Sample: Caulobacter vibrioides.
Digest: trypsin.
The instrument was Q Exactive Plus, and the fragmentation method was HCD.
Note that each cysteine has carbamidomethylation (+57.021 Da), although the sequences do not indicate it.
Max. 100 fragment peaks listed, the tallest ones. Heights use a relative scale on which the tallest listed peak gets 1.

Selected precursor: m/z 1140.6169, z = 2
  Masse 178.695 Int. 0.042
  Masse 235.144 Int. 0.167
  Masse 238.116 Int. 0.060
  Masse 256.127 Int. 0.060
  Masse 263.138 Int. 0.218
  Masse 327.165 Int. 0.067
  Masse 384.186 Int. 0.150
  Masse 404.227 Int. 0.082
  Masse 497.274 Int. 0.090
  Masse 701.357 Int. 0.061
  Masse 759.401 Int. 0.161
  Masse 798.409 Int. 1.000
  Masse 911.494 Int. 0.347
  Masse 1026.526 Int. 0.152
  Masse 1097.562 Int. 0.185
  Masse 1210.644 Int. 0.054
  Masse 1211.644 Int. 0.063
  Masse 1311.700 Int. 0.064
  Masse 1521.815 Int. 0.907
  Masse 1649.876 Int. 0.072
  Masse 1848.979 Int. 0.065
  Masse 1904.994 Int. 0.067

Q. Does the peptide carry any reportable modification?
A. No, nothing to report.

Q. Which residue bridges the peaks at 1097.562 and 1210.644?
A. Difference 113.082, in line with leucine or isoleucine (L/I) (residue mass 113.084).

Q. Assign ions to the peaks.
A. y7+ at 798.409 | y14+ at 1521.815 | y8+ at 911.494 | b2+ at 263.138 | y10+ at 1097.562 | a2+ at 235.144 | b8+ at 759.401 | y9+ at 1026.526 | y3+ at 404.227 | y16+ at 1649.876 | y19+ at 1904.994 | internal PTGA at 327.165 | y12+ at 1311.700 | y11+ isotope at 1211.644 | y6+ at 701.357 | internal GPT-H2O at 238.116 | internal GPT at 256.127 | y11+ at 1210.644

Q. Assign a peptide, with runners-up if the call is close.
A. YVIGPTGAPLTLADLPPAETQR (confident)

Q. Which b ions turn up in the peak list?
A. b2 and b8.

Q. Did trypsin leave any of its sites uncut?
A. Count: 0.

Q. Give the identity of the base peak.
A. The ion observed at m/z 798.409 is y7+. It represents the last 7 residues (PPAETQR), charge 1+.

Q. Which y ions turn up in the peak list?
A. y3, y6, y7, y8, y9, y10, y11, y12, y14, y16 and y19.